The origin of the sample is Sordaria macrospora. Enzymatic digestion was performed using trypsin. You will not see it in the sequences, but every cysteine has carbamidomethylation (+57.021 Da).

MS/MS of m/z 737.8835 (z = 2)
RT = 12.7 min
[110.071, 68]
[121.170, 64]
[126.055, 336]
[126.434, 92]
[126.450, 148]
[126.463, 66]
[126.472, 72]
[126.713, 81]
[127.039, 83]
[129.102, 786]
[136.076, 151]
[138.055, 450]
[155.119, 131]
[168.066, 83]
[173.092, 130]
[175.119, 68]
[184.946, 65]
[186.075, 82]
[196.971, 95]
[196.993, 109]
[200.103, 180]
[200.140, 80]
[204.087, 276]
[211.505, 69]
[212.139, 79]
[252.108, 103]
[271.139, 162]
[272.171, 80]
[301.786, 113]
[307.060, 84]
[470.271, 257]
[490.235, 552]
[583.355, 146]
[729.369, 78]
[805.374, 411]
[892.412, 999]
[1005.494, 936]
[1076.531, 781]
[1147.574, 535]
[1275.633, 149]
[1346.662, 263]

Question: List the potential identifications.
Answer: KAQAALSSLDSNNR, probability 99%

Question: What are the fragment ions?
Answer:
175.119,y1
490.235,y4
805.374,y7
892.412,y8
1005.494,y9
1076.531,y10
1147.574,y11
1275.633,y12
1346.662,y13
200.140,b2
470.271,b5
583.355,b6
729.369,precursor-NH3 2+
200.103,internal-AQ
271.139,internal-AQA